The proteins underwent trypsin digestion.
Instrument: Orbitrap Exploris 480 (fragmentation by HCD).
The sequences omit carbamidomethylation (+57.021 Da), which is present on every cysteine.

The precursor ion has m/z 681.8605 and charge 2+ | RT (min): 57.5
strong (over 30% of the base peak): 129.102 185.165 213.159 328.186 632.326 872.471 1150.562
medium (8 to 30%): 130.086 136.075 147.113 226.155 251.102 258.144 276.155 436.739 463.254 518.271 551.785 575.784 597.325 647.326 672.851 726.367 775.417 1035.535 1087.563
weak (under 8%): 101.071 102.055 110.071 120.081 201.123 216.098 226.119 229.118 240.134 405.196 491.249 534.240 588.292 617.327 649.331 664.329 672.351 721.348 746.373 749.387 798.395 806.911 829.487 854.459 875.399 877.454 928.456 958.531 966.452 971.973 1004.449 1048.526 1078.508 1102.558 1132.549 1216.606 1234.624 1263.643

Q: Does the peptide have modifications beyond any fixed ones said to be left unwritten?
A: Negative.

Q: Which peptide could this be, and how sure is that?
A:
  VIDYPKIEEEK (85%)
  VIDYPKLEEEK (10%)

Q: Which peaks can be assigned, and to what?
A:
Imm-E	102.055
y1-H2O	129.102
y1-NH3	130.086
Imm-Y	136.075
y1	147.113
a2	185.165
internal ID-CO	201.123
b2	213.159
internal PK	226.155
internal ID	229.118
y2-H2O	258.144
y2	276.155
b3	328.186
y3	405.196
y7++	436.739
a4	463.254
b4	491.249
y8++	518.271
y4	534.240
y9++	575.784
internal PKIEE	597.325
y10++	632.326
y5	647.326
parent-H2O++	672.851
internal PKIEEE	726.367
y6	775.417
b7	829.487
y7-H2O	854.459
y7	872.471
b8	958.531
y8	1035.535
b9	1087.563
y9-H2O	1132.549
y9	1150.562
b10	1216.606
y10	1263.643

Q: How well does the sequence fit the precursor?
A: Taking 681.8612 as the calculated m/z, the error equals -1.0 ppm.

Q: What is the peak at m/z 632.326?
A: The peak at m/z 632.326 is assigned to y10++, which represents the last 10 residues (IDYPKIEEEK), charge 2+.